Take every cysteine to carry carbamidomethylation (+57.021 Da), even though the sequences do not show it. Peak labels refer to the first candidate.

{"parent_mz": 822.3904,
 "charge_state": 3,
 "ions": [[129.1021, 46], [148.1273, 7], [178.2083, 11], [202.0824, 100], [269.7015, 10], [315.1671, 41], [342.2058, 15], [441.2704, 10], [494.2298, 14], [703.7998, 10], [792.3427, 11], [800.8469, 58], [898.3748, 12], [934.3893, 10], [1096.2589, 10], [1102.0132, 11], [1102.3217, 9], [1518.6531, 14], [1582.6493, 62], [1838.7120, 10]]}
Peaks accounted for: 129.10 y1-H2O; 202.08 b2; 315.17 b3; 441.27 int ILDV; 494.23 y4; 1582.65 y13
Assignment: SNIILDVKPWDDETDMVAM(+15.99)EK
Conf.: 60%
Measured neutral mass: 2464.149 Da

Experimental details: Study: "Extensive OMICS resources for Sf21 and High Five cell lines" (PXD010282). Organisms in this study: Spodoptera frugiperda and Trichoplusia ni. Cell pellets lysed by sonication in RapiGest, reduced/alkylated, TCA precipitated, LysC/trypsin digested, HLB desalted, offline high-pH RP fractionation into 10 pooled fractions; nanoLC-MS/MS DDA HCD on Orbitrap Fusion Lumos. The sample: strain: High Five; material: cells; extract: tryptic peptides, high pH reversed-phase prefractionated; method: MaxQuant Andromeda peak list, HCD FTMS. The protein sample was treated with trypsin for digestion. Charge deconvolution was applied to those fragments whose charge was readable.